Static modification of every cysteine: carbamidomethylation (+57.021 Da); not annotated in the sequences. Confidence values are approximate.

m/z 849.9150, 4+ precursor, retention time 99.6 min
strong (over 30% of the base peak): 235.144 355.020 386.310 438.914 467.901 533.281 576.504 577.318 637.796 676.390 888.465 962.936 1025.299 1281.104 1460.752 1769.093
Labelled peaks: 577.32 = y5 | 676.39 = y6 | 888.47 = y8 | 1281.10 = y23-NH3 2+
Possible identities:
1. YTGQINAATPFTYPVPVRDDGNMPDVPAHPR | 60%
Precursor neutral mass: 3395.631 Da

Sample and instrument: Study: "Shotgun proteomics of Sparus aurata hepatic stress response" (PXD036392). The sample is from Sparus aurata. Label-free shotgun proteomics of gilthead seabream liver to characterise the hepatic stress response. Three separate trials (overcrowding, repeated net handling with air exposure, and hypoxia) each compared a control group with a challenged group in triplicate tanks, with two fish sampled per tank. The sample: material: liver; trial: overcrowding; time: 54 days. Cleaved with trypsin. Measurements were performed with Q Exactive as the instrument.